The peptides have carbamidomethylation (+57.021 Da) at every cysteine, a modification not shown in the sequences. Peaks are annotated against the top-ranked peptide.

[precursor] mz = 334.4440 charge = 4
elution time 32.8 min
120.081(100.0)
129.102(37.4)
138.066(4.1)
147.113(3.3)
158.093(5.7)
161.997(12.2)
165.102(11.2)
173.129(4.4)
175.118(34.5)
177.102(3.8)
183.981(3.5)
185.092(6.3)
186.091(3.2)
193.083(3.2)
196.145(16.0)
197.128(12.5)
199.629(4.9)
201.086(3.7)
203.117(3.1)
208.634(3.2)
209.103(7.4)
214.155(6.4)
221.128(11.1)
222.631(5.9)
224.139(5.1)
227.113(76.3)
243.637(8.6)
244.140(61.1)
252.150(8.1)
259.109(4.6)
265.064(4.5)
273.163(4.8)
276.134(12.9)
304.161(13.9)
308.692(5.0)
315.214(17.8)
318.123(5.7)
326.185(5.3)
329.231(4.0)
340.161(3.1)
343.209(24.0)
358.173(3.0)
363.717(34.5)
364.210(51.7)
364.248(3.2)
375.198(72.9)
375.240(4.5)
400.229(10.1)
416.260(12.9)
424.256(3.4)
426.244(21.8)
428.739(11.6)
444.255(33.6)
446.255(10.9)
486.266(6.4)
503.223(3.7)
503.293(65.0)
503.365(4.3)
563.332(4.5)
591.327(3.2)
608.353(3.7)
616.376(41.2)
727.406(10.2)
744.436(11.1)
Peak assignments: y1 +R = 175.118; y2 +E = 304.161; y3 +A = 375.198; y4 +K = 503.293; y4^2 = 252.150; y5 +L = 616.376; y5^2 = 308.692; y6 +Q = 744.436; y7^2 +F = 446.255; b2 +SR = 244.140; b3 +V = 343.209; b4 +T = 444.255; b4^2 = 222.631; b5 +F = 591.327; y1-17 = 158.093; y3-17 = 358.173; y4-17 = 486.266; y4-17^2 = 243.637; y6-17 = 727.406; y6-18^2 = 363.717; y6-17^2 = 364.210; b2-17 = 227.113; b3-17 = 326.185; b4-18 = 426.244; a3 = 315.214; a4 = 416.260; a5 = 563.332; internal AE = 201.086; internal FQ = 276.134; Imm-F = 120.081
Hits:
* SRVTFQLKAER | 99%
Chemical formula: C58H99N19O17; Explained intensity: 77%; Bonds covered: 9 of 10; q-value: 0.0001; Stretches of unproven order: S1-R2

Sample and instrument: The sample material stems from Mus musculus. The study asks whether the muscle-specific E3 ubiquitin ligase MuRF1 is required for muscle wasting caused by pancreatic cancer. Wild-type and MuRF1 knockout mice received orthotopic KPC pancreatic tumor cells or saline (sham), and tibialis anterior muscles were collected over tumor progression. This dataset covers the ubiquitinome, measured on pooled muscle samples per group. The sample: material: tibialis anterior muscle (pooled); extract: diGly (K-ε-GG) ubiquitin remnant peptide enrichment. Digestion of the proteins employed trypsin. Measured on Orbitrap Fusion Lumos (HCD).